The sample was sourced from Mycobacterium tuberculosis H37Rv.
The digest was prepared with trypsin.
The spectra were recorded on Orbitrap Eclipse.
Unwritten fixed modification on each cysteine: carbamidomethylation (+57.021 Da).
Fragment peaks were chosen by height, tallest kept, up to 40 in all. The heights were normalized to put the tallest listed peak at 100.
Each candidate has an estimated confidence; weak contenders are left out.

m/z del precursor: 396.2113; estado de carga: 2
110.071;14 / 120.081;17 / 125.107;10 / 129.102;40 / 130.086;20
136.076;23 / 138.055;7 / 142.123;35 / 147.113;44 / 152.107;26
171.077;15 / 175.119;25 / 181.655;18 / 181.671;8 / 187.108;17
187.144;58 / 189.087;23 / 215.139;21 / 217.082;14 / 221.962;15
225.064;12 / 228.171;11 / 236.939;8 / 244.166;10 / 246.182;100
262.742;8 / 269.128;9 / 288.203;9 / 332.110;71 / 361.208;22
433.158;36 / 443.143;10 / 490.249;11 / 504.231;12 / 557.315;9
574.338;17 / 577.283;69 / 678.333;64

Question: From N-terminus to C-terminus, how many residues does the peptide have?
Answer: 7 residues long.

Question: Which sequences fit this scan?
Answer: LTSEDVK (0.99)

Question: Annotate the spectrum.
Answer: 129.102 (y1-18); 130.086 (y1-17); 147.113 (y1); 171.077 (int(TS-18)); 187.144 (a2); 189.087 (int(TS)); 215.139 (b2); 217.082 (int(SE)); 228.171 (y2-18); 246.182 (y2); 332.110 (int(SED)); 361.208 (y3); 433.158 (int(TSED)); 490.249 (y4); 577.283 (y5); 678.333 (y6)